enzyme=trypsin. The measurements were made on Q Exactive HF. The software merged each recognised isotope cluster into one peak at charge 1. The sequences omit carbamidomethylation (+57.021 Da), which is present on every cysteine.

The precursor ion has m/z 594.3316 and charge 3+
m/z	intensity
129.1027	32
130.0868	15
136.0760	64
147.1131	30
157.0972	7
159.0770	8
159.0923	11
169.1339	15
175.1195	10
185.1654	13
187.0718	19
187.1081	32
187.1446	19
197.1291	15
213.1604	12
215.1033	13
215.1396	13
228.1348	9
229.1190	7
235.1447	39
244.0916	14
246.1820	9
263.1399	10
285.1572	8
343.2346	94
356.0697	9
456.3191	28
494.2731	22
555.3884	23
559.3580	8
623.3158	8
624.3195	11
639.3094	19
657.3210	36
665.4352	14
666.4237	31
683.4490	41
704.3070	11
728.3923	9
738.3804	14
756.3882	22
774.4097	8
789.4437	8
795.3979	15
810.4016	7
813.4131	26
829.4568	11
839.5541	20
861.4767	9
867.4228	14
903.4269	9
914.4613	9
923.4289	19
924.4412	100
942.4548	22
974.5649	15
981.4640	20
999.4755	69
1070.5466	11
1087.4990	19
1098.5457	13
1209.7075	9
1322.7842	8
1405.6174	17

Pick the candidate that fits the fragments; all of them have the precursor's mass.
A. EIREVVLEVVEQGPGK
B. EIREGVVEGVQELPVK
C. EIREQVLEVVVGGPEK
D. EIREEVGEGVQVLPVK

D, peptide EIREEVGEGVQVLPVK.

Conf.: secure
Peak assignments:
  129.1027 y1-H2O
  130.0868 y1-NH3
  147.1131 y1
  157.0972 internal-VG
  159.0770 internal-GE-CO
  169.1339 internal-PV-CO
  185.1654 internal-VL-CO
  187.0718 internal-GE
  197.1291 internal-PV
  213.1604 internal-VL
  215.1396 a2
  228.1348 internal-VQ
  229.1190 internal-EV
  244.0916 internal-GEG
  246.1820 y2
  285.1572 internal-GVQ
  343.2346 y3
  456.3191 y4
  555.3884 y5
  639.3094 b5-H2O
  657.3210 b5
  666.4237 y6-NH3
  683.4490 y6
  728.3923 a6
  738.3804 b6-H2O
  756.3882 b6
  795.3979 b7-H2O
  813.4131 b7
  914.4613 a8
  924.4412 b8-H2O
  942.4548 b8
  981.4640 b9-H2O
  999.4755 b9
  1070.5466 a10
  1098.5457 b10